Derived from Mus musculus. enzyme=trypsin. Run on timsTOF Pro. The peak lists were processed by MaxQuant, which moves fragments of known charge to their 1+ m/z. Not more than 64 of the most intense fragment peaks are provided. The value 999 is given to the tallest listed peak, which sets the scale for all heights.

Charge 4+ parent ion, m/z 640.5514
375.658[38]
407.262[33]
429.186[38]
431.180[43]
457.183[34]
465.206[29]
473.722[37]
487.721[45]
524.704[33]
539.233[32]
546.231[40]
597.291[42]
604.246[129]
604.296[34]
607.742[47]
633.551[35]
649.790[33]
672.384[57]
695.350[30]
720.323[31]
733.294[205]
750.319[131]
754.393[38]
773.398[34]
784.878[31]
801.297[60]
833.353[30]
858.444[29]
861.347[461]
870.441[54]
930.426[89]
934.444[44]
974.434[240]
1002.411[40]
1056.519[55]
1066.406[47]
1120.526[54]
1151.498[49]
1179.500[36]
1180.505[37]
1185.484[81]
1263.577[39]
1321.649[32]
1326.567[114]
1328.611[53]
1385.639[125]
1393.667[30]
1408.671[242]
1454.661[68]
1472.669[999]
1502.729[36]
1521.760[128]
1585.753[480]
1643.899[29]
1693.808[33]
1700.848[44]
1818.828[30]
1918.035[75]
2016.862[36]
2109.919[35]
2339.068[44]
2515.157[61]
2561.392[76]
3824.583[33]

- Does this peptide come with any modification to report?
  Yes; oxidation on M15.

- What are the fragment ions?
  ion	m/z
y3 +FLK	407.262
y5 +QH	672.384
y7 +M(+15.99)D	934.444
y8 +W	1120.526
y10 +AH	1328.611
y11 +G	1385.639
y12 +S	1472.669
y13 +L	1585.753
b4	457.183
b5 +F	604.246
b6 +E	733.294
b7 +Q	861.347
b7++	431.180
b8 +L	974.434
b8++	487.721
y7-CH4SO	870.441
y8-CH4SO	1056.519
y11-CH4SO	1321.649
y12-CH4SO	1408.671
y12-H2O	1454.661
y13-CH4SO	1521.760
y13-NH3++	784.878
a4	429.186
a7	833.353

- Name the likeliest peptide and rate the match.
  - GFDHFEQLLSGAHWM(+15.99)DQHFLK, high

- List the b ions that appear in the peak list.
  b4, b5, b6, b7 and b8.

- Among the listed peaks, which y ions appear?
  y3, y5, y7, y8, y10, y11, y12 and y13.

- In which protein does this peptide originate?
  Glucose-6-phosphate isomerase (Gpi, P06745), residues 289 to 309.

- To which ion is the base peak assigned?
  m/z 1472.669 = y12; the last 12 residues (SGAHWMDQHFLK), charge 1+.